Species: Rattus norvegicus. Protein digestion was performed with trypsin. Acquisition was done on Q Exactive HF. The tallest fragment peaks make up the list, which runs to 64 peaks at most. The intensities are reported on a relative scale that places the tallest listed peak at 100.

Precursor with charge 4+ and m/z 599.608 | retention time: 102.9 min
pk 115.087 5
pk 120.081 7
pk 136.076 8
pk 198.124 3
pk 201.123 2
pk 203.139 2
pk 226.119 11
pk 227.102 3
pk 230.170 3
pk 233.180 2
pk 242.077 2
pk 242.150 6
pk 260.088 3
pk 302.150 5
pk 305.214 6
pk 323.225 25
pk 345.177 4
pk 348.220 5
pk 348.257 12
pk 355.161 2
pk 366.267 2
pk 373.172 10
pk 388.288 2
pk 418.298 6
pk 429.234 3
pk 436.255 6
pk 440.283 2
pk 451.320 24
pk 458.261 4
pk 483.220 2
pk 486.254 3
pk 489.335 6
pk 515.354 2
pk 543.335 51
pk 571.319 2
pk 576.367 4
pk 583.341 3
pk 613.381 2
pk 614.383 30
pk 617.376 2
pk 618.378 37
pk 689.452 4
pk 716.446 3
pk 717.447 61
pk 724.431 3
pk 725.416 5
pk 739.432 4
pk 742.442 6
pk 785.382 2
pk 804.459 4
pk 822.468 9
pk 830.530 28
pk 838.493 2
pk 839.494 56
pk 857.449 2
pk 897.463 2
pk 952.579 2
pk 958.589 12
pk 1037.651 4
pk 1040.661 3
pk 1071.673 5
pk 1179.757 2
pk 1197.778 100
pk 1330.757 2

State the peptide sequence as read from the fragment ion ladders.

The precursor, m/z 599.608 with charge state 4+, has neutral mass 2394.403 Da.

We read the y series from the C-terminus, starting from water plus a proton (19.018):
y1 451.320: +432.302 = K(+304.21)
y2 614.383: +163.063 = Y
y3 742.442: +128.059 = Q
y4 839.494: +97.052 = P
y5 952.579: +113.085 = L/I
Intact peptide (MH+) less the final y ion: 1442.83 = a gap (residues unknown)

b series from the N-terminal end, starting value H+ (1.007):
b1 418.298: +417.291 = L/I with the terminal +304.21
b2 489.335: +71.037 = A
b3 618.378: +129.043 = E
b4 717.447: +99.069 = V
b5 830.530: +113.083 = L/I
b6 958.589: +128.059 = Q
b7 1071.673: +113.084 = L/I
b? 1330.757: +259.084 = a gap, perhaps C(+57.02) + V, or M + Q

Across the two ladders, b 1330.757 to the complement of y 952.579: 113.08 = L/I

Sequence with mass gaps: (tmtpro)-LAEVLQL<gap 259.084>LLPQYK(tmtpro). Each L may be isoleucine.

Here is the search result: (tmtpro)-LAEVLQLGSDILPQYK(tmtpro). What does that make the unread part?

The gap of 259.084 is GSD, calculated 259.080.
Whole peptide: calculated 2394.402 Da, measured 2394.403.

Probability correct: 99%
Identified fragments: y(1) 451.32; y(2) 614.38; y(3) 742.44; y(4) 839.49; y(5) 952.58; b(1) 418.30; b(2) 489.34; b(3) 618.38; b(4) 717.45; b(5) 830.53; b(6) 958.59; b(7) 1071.67; b(10) 1330.76; y(3)-H2O 724.43; y(3)-NH3 725.42; y(4)-NH3 822.47; a(4) 689.45; internal PQ-CO 198.12; internal PQ 226.12; internal GSD-H2O 242.08; internal LQ 242.15; internal GSD 260.09; internal LGSD 373.17; internal SDIL 429.23; Y immonium 136.08; whole tag 305.21